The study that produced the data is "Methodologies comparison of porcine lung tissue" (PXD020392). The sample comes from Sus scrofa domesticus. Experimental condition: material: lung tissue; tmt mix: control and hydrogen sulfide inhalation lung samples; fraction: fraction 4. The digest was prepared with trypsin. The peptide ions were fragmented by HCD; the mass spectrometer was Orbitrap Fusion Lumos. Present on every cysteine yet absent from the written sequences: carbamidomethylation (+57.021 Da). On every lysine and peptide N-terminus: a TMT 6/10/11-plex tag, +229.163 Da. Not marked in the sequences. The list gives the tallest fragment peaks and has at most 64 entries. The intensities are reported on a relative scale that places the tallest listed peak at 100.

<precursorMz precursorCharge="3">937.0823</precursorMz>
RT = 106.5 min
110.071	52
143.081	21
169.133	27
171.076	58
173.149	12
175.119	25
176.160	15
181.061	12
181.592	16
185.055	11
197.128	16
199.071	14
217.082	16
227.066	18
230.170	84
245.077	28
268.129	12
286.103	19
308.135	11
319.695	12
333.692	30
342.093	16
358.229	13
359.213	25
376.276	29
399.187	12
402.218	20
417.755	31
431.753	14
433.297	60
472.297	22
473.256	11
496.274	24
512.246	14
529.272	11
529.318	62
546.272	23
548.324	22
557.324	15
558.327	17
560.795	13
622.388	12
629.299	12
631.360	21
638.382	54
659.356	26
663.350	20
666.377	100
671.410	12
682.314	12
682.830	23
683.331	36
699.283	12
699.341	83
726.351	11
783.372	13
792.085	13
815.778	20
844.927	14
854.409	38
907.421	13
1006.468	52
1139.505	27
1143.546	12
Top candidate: QDFSEGSEEDHEVMESPETLER
ID confidence: about even, 55%
Runners-up: ETWDTAEEDSGTDSEYDESGK (less likely, 5%); none of these (about even, 40%)
Neutral mass: 2808.225 Da
Identified fragments (first sequence): H immonium at 110.07, y1+ at 175.12, tag ion at 230.17, b1+ at 358.23, b2+ at 473.26
Further peaks fit a co-eluting peptide: ELGHPVEEEDELESGDQDDEDDEDEDDGK/4 at m/z 937.65, with y1+ at 376.28, y2+ at 433.30, b2+ at 472.30, b3+ at 529.32, y3+ at 548.32, y4+ at 663.35, b4+ at 666.38, y6+ at 907.42